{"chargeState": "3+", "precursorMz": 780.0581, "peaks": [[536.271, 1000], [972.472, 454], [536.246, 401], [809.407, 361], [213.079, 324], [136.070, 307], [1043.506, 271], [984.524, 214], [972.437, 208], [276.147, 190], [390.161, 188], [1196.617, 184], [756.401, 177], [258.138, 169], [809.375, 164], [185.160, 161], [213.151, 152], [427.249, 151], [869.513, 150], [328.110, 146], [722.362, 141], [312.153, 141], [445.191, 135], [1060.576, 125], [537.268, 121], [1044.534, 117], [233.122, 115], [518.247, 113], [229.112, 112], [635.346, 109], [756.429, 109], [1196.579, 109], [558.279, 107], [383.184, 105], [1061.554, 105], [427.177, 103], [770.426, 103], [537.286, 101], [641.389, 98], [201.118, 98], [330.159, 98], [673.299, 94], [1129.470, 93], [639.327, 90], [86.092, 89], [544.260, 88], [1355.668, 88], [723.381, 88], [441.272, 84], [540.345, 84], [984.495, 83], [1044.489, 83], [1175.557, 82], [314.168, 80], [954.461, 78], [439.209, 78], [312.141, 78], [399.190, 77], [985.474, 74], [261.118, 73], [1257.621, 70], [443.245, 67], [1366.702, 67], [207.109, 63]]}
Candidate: LVVDLTDIDPDVAYSSVPYEK
Match confidence: confident, 99%
Modifications: none; Monoisotopic mass: 2337.1628 Da; Share of listed intensity explained: 39%; Bonds covered: 14 of 20; Source protein: Leukotriene A-4 hydrolase (LTA4H, P09960)
Ion assignments: {"536.27": "y4", "635.35": "y5", "722.36": "y6", "809.41": "y7", "972.47": "y8", "1043.51": "y9", "1257.62": "y11", "427.25": "b4", "540.35": "b5", "641.39": "b6", "756.40": "b7", "869.51": "b8", "984.52": "b9", "1196.62": "b11", "1366.70": "b13", "954.46": "y8-H2O", "445.19": "int(DLTD)"}

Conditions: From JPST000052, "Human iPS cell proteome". The material is from Homo sapiens. Sample conditions: strain: 201B7 (induced pluripotent stem cell line); material: cells. Digestion protease: trypsin. Source instrument: TripleTOF 5600.